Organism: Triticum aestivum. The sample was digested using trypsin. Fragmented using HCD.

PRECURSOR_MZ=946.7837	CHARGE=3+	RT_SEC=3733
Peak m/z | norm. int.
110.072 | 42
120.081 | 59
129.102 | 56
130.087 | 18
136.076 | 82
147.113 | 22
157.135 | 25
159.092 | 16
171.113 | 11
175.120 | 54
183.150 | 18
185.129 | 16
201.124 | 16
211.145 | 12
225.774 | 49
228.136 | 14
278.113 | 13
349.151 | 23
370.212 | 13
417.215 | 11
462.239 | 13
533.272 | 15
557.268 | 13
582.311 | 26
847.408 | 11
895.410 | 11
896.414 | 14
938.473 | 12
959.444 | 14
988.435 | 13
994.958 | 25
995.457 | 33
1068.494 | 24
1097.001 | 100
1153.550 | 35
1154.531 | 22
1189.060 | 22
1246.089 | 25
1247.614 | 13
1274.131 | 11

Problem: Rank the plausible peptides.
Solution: ALYNALGFAQVNFSNDMERDYIMR
How sure: high
Other contenders: none in contention

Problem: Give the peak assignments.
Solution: 120.081 = imm F, 136.076 = imm Y, 157.135 = a2, 171.113 = int LG, 175.120 = y1, 185.129 = b2, 228.136 = int QV, 278.113 = int YN, 349.151 = int YNA, 462.239 = b4, 533.272 = b5, 557.268 = y8++, 582.311 = y4, 895.410 = y14++, 959.444 = y15++, 994.958 = y16++, 995.457 = y16++ isotope, 1068.494 = y17++, 1097.001 = y18++, 1153.550 = y19++, 1189.060 = y20++, 1246.089 = y21++

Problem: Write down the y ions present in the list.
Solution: y1, y4, y8, y14, y15, y16, y17, y18, y19, y20 and y21.

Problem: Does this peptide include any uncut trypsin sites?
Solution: 1: after R19.

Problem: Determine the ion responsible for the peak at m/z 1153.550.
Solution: m/z 1153.550 corresponds to y19++, i.e. the last 19 residues (LGFAQVNFSNDMERDYIMR), charge 2+.